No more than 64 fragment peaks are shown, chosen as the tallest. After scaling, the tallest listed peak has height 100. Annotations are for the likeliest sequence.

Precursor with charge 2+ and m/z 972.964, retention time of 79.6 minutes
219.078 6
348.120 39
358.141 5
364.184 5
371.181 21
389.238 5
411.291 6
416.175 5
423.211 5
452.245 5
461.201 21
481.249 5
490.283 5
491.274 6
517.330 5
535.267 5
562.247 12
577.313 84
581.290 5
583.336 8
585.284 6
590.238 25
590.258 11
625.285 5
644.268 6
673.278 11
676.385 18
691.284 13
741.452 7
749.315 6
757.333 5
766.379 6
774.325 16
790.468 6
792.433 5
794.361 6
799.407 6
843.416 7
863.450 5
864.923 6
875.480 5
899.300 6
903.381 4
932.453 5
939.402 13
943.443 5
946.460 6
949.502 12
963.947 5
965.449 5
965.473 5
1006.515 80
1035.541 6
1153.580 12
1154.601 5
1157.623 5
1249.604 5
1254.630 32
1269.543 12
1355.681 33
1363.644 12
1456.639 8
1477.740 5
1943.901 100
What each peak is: [(389.238, "y3"), (490.283, "y4"), (577.313, "y5"), (676.385, "y6"), (949.502, "y8"), (1006.515, "y9"), (1153.580, "y10"), (1254.630, "y11"), (1355.681, "y12"), (799.407, "y14(2+)"), (219.078, "b2"), (348.120, "b3"), (461.201, "b4"), (590.238, "b5"), (691.284, "b6"), (939.402, "b8"), (1269.543, "b11"), (932.453, "y8-NH3"), (673.278, "b6-H2O"), (774.325, "b7-H2O"), (562.247, "a5"), (963.947, "parent-H2O(2+)")]
Possible identities:
#1 AM[Oxidation]ELETTFGC[Carbamidomethyl]LVSTEIK (0.99)
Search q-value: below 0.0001; Residues the ladder does not order: A1-M2, C10-L11, E15-K17

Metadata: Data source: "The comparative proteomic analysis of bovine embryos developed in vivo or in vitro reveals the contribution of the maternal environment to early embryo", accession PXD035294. Biological source: Bos taurus. The study compares the proteome of bovine embryos developed in vivo (recovered from superovulated, inseminated donors) with embryos produced in vitro, to assess the maternal contribution to early development. Pools of 4 grade-1 embryos at five stages (4-6 cell, 8-12 cell, morula, compact morula, blastocyst) were analysed by label-free quantitative nanoLC-MS/MS, with 3-4 pools per origin and stage. Sample conditions: material: pool of 4 embryos; time: 4-6 cell stage. Protease: trypsin. MS/MS acquired on timsTOF.